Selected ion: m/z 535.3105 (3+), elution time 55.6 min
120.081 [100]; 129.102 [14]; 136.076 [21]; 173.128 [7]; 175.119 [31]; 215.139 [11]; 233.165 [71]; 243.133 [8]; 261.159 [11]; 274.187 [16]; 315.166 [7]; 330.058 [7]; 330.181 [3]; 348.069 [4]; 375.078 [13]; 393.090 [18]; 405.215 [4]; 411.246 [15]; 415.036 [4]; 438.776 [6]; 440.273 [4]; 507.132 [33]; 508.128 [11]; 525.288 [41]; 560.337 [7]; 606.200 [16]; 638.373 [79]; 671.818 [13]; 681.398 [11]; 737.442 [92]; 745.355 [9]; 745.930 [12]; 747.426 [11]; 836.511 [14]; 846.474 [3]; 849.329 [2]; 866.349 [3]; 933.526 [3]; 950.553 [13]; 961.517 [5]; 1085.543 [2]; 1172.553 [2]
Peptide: IEEIKDFLLTARR
P(correct): 90%
Modified residues: none | Elemental formula: C72H122N20O21 | Theoretical neutral mass: 1602.9093 Da | Precursor error: +0.2 ppm | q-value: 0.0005 | Taxon: Mus musculus | Measured neutral mass: 1602.910 Da
Ions assigned: 120.081 imm F, 175.119 y1, 745.930 y12++, 681.398 y11++, 215.139 a2, 243.133 b2, 560.337 y9++, 438.776 y7++

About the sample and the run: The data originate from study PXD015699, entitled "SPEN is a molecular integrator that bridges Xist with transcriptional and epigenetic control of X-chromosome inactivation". The sample was taken from Mus musculus. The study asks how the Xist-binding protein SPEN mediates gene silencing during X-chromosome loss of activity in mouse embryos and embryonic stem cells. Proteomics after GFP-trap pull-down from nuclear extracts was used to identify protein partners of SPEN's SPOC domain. Sample details: material: nuclear extract; extract: GFP-trap immunoprecipitate. Digestion: trypsin. Spectra were acquired by HCD fragmentation; the instrument was Q Exactive HF-X.